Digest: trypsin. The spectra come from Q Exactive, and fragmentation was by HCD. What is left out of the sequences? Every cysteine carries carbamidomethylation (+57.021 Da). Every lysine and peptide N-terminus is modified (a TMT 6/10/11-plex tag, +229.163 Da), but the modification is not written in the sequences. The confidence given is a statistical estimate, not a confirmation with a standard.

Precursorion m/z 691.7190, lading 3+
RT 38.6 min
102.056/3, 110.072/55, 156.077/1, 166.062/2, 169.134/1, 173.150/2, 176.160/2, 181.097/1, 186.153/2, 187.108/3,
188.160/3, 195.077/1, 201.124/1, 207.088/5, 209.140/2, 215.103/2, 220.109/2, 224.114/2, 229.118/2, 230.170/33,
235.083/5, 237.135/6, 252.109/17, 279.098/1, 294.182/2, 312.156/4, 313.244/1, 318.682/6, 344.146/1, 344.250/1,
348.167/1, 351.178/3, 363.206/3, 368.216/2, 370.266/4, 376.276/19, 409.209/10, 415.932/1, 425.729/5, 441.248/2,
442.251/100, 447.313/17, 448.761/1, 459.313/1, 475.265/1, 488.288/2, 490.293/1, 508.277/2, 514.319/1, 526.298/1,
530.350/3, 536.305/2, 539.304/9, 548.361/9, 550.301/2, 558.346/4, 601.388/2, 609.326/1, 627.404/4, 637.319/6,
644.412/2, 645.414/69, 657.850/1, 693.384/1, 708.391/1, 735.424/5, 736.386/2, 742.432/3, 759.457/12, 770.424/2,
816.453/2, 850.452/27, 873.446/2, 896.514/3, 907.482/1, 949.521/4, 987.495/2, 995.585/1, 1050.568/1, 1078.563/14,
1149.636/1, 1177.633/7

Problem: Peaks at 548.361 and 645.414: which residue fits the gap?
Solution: They sit 97.053 apart, and that matches proline (P) (residue mass 97.053).

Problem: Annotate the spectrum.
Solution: 376.276 [y1], 447.313 [y2], 548.361 [y3], 645.414 [y4], 759.457 [y5], 896.514 [y6], 448.761 [y6 2+], 995.585 [y7], 816.453 [y13 2+], 442.251 [b2], 539.304 [b3], 735.424 [b5], 850.452 [b6], 949.521 [b7], 1078.563 [b8], 1177.633 [b9], 657.850 [b10 2+], 530.350 [y3-H2O], 627.404 [y4-H2O], 742.432 [y5-NH3], 1050.568 [a8], 1149.636 [a9], 187.108 [internal VD-CO], 201.124 [internal VE-CO], 209.140 [internal VH-CO], 215.103 [internal VD], 224.114 [internal HN-CO], 229.118 [internal VE], 237.135 [internal VH], 252.109 [internal HN], 294.182 [internal PPV], 312.156 [internal PVD], 344.146 [internal DVE], 351.178 [internal VHN], 409.209 [internal DPPV], 508.277 [internal PPVDV], 637.319 [internal PPVDVE], 102.056 [immonium E], 110.072 [immonium H], 230.170 [tag ion]

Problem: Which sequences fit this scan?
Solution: PDPPVDVEVHNPTAK - 99%

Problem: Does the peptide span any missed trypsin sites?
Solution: None.